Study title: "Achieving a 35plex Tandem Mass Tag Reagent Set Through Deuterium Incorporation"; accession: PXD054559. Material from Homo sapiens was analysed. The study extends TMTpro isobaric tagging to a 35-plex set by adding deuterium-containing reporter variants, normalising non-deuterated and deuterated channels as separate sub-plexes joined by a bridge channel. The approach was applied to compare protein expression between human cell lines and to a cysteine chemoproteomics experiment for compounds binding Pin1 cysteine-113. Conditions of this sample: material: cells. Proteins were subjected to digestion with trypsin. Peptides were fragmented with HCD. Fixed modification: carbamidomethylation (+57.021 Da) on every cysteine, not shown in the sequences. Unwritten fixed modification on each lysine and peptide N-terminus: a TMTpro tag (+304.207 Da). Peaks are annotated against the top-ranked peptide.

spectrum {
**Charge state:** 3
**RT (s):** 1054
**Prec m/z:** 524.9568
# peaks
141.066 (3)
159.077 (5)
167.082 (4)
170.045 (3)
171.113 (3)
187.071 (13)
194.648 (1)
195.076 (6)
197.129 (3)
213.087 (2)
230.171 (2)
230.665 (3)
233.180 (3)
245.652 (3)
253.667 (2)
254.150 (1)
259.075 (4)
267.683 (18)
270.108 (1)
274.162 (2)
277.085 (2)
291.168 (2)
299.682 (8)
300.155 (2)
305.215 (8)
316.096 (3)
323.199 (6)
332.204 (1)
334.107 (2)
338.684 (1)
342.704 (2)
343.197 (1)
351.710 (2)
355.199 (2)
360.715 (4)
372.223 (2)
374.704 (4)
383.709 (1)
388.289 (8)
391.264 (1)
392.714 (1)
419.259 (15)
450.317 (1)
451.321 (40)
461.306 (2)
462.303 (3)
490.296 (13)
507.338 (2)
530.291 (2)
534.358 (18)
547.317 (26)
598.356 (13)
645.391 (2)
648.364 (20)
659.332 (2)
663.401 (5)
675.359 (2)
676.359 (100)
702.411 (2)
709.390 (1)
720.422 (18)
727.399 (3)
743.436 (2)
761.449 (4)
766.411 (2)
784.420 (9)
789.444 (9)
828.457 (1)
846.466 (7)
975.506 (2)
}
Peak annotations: 159.077 is internal GE-CO, 171.113 is internal IG, 187.071 is internal GE, 259.075 is internal EM[Oxidation]-H2O, 267.683 is y2-CH4SO^2, 277.085 is internal EM[Oxidation], 291.168 is y2-NH3^2, 299.682 is y2^2, 300.155 is internal GEI, 305.215 is whole tag, 316.096 is internal GEM[Oxidation]-H2O, 334.107 is internal GEM[Oxidation], 355.199 is y3-H2O^2, 360.715 is y4-CH4SO^2, 383.709 is y4-H2O^2, 391.264 is a1, 392.714 is y4^2, 419.259 is b1, 451.321 is y1, 462.303 is a2, 490.296 is b2, 530.291 is b3-NH3, 534.358 is y2-CH4SO, 547.317 is b3, 598.356 is y2, 648.364 is a4, 659.332 is b4-NH3, 663.401 is y3-CH4SO, 676.359 is b4, 709.390 is y3-H2O, 720.422 is y4-CH4SO, 727.399 is y3, 761.449 is a5, 766.411 is y4-H2O, 784.420 is y4, 789.444 is b5, 828.457 is b6-H2O, 846.466 is b6, 975.506 is b7
Putative IDs: {"NAGEIGEM[Oxidation]K": "confident, 99%"}
Modified residues: oxidation on M8; Elemental formula: C54[13C]14H115N13[15N]4O22S; Monoisotopic mass: 1571.8474 Da; Precursor error: +0.7 ppm; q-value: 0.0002; Taxon: Homo sapiens; Neutral mass: 1571.849 Da